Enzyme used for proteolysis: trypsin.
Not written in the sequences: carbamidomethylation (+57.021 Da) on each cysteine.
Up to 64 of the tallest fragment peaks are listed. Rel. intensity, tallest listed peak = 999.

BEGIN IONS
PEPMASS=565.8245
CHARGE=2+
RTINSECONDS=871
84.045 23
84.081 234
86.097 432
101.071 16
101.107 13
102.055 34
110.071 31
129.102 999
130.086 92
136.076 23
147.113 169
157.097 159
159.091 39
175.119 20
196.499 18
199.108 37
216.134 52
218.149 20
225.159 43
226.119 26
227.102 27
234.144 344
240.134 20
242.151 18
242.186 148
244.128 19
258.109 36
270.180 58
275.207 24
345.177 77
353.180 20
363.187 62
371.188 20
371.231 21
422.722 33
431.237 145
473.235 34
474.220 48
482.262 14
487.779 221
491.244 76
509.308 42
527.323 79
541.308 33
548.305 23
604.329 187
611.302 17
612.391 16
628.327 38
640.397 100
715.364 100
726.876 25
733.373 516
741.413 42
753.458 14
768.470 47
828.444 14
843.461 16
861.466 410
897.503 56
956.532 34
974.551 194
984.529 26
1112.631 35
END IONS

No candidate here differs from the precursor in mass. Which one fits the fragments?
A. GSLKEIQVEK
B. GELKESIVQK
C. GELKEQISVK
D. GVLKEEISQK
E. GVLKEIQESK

Best fit: E
Matched fragment ions of the b and y series: 2 for A, 2 for B, 2 for C, 11 for D and 16 for E.

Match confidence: 99%
Interpreted peaks: 84.045 [imm. E-H2O]; 84.081 [imm. K-NH3]; 86.097 [imm. L/I]; 101.071 [imm. Q]; 101.107 [imm. K]; 102.055 [imm. E]; 129.102 [a2]; 130.086 [y1-NH3]; 147.113 [y1]; 157.097 [b2]; 216.134 [y2-H2O]; 234.144 [y2]; 242.151 [internal IQ]; 242.186 [a3]; 258.109 [internal QE]; 270.180 [b3]; 345.177 [y3-H2O]; 363.187 [y3]; 371.231 [internal LKE]; 422.722 [y7-NH3(2+)]; 431.237 [y7(2+)]; 473.235 [y4-H2O]; 474.220 [y4-NH3]; 487.779 [y8(2+)]; 491.244 [y4]; 509.308 [b5-H2O]; 527.323 [b5]; 604.329 [y5]; 640.397 [b6]; 715.364 [y6-H2O]; 733.373 [y6]; 843.461 [y7-H2O]; 861.466 [y7]; 897.503 [b8]; 956.532 [y8-H2O]; 974.551 [y8]; 984.529 [b9]